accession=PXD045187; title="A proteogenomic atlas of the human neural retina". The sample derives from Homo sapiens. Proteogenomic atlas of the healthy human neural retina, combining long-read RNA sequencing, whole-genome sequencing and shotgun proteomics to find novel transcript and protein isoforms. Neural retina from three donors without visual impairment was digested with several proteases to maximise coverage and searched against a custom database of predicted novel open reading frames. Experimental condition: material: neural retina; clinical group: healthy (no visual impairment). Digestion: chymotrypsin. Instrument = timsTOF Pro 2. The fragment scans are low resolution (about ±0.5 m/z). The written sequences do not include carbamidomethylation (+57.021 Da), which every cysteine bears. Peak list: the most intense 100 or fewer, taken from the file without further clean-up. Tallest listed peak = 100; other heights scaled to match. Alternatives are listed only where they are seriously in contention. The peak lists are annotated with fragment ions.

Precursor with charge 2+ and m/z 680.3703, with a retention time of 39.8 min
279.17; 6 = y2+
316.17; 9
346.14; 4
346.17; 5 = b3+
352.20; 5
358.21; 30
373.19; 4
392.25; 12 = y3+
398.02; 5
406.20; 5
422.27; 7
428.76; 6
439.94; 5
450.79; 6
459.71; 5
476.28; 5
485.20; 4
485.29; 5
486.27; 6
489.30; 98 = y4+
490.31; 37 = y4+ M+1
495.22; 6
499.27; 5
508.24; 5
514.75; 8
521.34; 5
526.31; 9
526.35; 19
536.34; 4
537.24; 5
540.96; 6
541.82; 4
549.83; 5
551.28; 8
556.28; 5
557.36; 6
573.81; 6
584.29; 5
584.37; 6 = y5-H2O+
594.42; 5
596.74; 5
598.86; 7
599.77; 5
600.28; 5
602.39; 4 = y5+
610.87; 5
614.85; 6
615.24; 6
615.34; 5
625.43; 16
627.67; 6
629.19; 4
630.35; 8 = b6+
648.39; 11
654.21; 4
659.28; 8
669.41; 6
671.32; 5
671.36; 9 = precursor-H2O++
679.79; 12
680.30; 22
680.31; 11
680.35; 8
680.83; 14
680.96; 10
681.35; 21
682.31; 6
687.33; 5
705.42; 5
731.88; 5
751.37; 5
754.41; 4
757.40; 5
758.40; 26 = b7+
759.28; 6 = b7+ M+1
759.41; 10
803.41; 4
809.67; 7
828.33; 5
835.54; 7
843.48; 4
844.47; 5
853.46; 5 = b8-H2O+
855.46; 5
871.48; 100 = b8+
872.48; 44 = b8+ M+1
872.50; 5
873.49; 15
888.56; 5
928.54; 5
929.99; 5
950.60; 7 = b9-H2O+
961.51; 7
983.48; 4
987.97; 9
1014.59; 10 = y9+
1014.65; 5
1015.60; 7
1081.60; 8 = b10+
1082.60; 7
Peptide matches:
1) DMVGKVQIPIM[Oxidation]L 99%
Modifications: oxidation on M11
Mass error: -3.0 ppm
Precursor neutral mass: 1358.726 Da
Order taken from the database: D1-V3, G4-V6, M11-L12